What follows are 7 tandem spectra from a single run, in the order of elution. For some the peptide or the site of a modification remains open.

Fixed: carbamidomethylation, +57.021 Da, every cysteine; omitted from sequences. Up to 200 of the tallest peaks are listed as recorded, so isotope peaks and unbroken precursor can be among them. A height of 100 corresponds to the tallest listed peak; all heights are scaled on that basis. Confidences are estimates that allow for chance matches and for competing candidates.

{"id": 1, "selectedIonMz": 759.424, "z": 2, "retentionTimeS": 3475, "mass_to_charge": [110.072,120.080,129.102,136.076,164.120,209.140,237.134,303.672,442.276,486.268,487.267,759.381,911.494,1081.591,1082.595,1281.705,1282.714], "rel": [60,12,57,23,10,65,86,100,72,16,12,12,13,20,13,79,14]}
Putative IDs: {"HVTVGLGSPIN(deam)GIPR": "90%"}
Monoisotopic mass: 1516.8362 Da
Neutral mass: 1516.833 Da
Marked peaks:
  110.072 Imm-H
  209.140 a2
  237.134 b2
  442.276 y4
  911.494 y9
  1081.591 y11
  1082.595 y11 isotope
  1281.705 y13
  1282.714 y13 isotope

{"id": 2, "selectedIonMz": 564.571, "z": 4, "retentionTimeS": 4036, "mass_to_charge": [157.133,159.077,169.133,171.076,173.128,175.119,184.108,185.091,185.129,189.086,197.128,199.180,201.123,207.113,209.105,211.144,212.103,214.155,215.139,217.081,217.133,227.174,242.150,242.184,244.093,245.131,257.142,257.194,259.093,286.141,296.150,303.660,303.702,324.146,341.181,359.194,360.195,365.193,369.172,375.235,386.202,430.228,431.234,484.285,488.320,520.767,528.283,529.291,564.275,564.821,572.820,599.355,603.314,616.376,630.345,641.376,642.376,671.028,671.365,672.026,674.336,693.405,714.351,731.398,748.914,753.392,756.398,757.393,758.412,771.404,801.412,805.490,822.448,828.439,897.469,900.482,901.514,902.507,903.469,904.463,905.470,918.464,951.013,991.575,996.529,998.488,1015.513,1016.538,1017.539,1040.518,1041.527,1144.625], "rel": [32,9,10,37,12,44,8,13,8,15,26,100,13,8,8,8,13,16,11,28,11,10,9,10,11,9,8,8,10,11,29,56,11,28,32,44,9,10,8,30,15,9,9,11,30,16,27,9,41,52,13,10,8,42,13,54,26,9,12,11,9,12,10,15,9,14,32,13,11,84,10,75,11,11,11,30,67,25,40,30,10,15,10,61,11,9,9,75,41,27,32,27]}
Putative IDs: {"LIQTGVEEIKKN(deam)GLDQLSLR": "99%"}
Monoisotopic mass: 2254.2533 Da
Neutral mass: 2254.255 Da
Marked peaks:
  175.119 y1
  199.180 a2
  227.174 b2
  286.141 internal GVE
  375.235 y3
  386.202 internal QTGV
  488.320 y4
  572.820 y10^2
  599.355 y5-NH3
  616.376 y5
  693.405 y12^2
  731.398 y6
  748.914 y13-H2O^2
  822.448 y14^2
  900.482 y16^2
  901.514 y8
  951.013 y17^2
  1016.538 y9
  1017.539 y9 isotope
  1144.625 y10

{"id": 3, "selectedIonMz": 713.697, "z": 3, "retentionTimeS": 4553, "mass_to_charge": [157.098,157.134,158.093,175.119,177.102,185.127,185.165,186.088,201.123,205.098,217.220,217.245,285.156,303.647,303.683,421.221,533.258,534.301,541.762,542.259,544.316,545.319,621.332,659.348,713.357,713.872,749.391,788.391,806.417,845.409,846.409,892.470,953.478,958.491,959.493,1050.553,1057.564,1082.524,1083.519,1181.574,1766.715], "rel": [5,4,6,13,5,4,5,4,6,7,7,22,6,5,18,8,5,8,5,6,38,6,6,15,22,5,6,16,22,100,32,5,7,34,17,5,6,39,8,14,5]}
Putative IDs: {"PSHVLSQGFEVLGEDGLAQR": "99%"}
Monoisotopic mass: 2138.0756 Da
Neutral mass: 2138.069 Da
Cleavage: one end was not made by the enzyme
Marked peaks:
  157.098 a2
  157.134 internal LA-CO
  158.093 y1-NH3
  175.119 y1
  177.102 internal GF-CO
  185.127 internal LA
  186.088 internal QG
  201.123 internal LS
  205.098 internal GF
  421.221 b4
  533.258 b10-NH3^2
  534.301 b5
  541.762 b10^2
  542.259 b10^2 isotope
  544.316 y5
  545.319 y5 isotope
  621.332 b6
  659.348 y6
  749.391 b7
  788.391 y7
  806.417 b8
  845.409 y8
  846.409 y8 isotope
  953.478 b9
  958.491 y9
  959.493 y9 isotope
  1057.564 y10
  1082.524 b10
  1083.519 b10 isotope
  1181.574 b11

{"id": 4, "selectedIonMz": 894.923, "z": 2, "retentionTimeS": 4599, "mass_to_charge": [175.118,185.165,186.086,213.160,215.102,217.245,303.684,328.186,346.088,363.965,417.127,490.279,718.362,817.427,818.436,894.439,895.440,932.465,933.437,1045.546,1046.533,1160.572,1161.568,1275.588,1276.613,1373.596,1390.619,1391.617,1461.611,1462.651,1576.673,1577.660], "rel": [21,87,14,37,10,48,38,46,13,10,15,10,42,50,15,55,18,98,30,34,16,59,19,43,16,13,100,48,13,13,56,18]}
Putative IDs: {"LVDAN(deam)DDIDVNNMALR": "25%"}
Neutral mass: 1787.831 Da
Marked peaks:
  175.118 y1
  185.165 a2
  213.160 b2
  215.102 internal VD
  328.186 b3
  346.088 internal N(deam)DD
  417.127 internal DAN(deam)D
  490.279 y4
  718.362 y6
  817.427 y7
  818.436 y7 isotope
  932.465 y8
  1045.546 y9
  1160.572 y10
  1161.568 y10 isotope
  1275.588 y11
  1373.596 y12-NH3
  1390.619 y12
  1391.617 y12 isotope
  1576.673 y14

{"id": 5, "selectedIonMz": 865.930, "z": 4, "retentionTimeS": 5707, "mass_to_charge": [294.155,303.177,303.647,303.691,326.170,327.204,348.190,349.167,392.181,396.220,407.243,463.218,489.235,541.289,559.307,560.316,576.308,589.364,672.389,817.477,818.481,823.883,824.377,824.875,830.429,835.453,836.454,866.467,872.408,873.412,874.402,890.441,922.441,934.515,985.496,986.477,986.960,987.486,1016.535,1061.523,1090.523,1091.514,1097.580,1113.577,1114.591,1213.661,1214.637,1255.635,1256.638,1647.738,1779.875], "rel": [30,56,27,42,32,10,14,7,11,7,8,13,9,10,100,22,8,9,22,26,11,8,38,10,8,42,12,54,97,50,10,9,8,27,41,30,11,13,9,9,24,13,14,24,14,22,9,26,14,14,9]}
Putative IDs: unknown
Neutral mass: 3459.691 Da

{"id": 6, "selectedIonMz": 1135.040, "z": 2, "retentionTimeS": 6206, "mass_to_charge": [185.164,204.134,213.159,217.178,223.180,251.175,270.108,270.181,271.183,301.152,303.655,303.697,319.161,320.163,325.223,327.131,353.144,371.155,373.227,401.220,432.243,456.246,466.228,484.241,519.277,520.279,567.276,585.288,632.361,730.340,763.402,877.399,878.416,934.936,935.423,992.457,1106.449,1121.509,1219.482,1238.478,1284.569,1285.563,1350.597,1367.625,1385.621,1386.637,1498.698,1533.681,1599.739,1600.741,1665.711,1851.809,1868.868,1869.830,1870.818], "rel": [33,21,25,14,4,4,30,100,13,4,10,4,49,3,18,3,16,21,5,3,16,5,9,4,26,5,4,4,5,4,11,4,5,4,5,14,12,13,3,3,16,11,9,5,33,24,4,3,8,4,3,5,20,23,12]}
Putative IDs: {"VIGMPGDTITYENDMLSIN(deam)GK": "99%"}
Monoisotopic mass: 2268.0654 Da
Neutral mass: 2268.065 Da
Marked peaks:
  185.164 a2
  204.134 y2
  213.159 b2
  270.108 internal PGD
  270.181 b3
  271.183 b3 isotope
  301.152 y3-H2O
  319.161 y3
  320.163 y3 isotope
  371.155 internal PGDT
  373.227 a4
  401.220 b4
  432.243 y4
  484.241 internal PGDTI
  519.277 y5
  520.279 y5 isotope
  585.288 internal PGDTIT
  632.361 y6
  763.402 y7
  877.399 y16-H2O^2
  878.416 y8
  934.936 y17^2
  992.457 y9
  1121.509 y10
  1284.569 y11
  1285.563 y11 isotope
  1367.625 y12-H2O
  1385.621 y12
  1498.698 y13
  1599.739 y14
  1600.741 y14 isotope
  1851.809 y17-NH3
  1868.868 y17

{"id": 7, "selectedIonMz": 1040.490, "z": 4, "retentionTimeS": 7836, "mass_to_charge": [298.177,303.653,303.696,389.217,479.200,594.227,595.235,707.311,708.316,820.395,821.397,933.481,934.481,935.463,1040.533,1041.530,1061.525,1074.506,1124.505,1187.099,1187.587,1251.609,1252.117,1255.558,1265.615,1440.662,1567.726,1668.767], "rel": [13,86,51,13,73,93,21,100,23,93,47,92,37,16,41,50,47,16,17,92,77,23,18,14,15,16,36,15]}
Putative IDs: {"LTTLGCWGAYPYKDEGTTSYLLTGEDGFQLLIDCGSR as its M+1 isotope": "60%"}
Neutral mass: 4157.931 Da (M+1 peak)
Marked peaks:
  298.177 b3-H2O
  389.217 internal PYK
  479.200 y4
  594.227 y5
  595.235 y5 isotope
  707.311 y6
  708.316 y6 isotope
  820.395 y7
  821.397 y7 isotope
  933.481 y8
  934.481 y8 isotope
  1265.615 y11

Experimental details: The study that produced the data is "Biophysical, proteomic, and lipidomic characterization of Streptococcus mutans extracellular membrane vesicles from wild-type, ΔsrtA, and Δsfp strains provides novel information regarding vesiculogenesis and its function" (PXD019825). The sample is from Streptococcus mutans serotype C. Streptococcus mutans wild type and deletion mutants of sortase A and the 4'-phosphopantetheinyl transferase Sfp were compared. These runs are the proteomes of cytoplasmic membrane preparations from each strain. The design tests how the gene deletions change the membrane proteome. The sample: material: cytoplasmic membrane; medium: Terleckyj defined medium; genotype: wild type. Enzyme used for proteolysis: trypsin. The instrument in this experiment was Q Exactive HF.